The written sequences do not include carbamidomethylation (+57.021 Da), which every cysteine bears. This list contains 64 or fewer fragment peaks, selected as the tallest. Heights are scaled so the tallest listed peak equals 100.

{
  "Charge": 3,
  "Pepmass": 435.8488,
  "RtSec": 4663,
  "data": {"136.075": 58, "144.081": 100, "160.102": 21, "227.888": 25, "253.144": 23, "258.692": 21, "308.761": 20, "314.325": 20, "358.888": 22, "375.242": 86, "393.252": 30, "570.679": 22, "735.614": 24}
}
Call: SCMCTAGYSLR
How sure: 60%
Close rivals: none in contention
Peak annotations: 375.242: y3 | 136.075: Imm-Y

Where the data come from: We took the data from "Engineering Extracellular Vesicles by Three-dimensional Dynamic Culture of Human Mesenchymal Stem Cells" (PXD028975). The sample under study is from Homo sapiens. Sample details: strain: primary bone marrow mesenchymal stem cells; material: extracellular vesicles from conditioned medium; treatment: 3D dynamic aggregate culture; medium: alpha-MEM with 10% EV-depleted fetal bovine serum; extract: PEG precipitation, S-trap digest, high pH reversed-phase fractionation. Digestion: trypsin. Measured on Q Exactive HF.